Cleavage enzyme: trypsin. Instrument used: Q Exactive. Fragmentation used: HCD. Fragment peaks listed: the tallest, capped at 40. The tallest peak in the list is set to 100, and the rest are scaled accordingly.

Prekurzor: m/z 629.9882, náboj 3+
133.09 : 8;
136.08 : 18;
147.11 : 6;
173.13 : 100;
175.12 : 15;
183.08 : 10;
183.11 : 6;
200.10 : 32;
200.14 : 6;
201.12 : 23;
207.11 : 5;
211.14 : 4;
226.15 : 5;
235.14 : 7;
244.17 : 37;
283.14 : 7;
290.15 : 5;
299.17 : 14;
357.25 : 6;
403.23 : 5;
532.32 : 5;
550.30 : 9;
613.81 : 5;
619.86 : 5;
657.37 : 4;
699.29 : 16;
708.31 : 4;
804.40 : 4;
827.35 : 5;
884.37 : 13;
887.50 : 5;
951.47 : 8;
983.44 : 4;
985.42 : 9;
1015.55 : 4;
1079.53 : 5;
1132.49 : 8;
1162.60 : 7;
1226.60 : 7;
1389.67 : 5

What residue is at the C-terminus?
Residue: lysine (K).

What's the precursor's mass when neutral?
1886.943 Da, the result of (m/z minus 1.00728) times 3.

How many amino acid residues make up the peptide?
15 residues.

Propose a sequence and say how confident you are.
1. SIAQVYFQFM(ox)HYLPK (99%)

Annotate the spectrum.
{"147.11": "y1", "244.17": "y2", "357.25": "y3", "657.37": "y5", "804.40": "y6", "951.47": "y7", "1079.53": "y8", "1226.60": "y9", "613.81": "y9^2", "1389.67": "y10", "201.12": "b2", "226.15": "y2-18", "1162.60": "y9-64", "183.11": "b2-18", "173.13": "a2", "200.10": "int AQ", "211.14": "int LP", "299.17": "int AQV", "136.08": "immonium Y"}

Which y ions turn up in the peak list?
y1, y2, y3, y5, y6, y7, y8, y9 and y10.

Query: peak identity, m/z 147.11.
The ion y1 gives the peak at m/z 147.11; it corresponds to the last residue (K), charge 1+.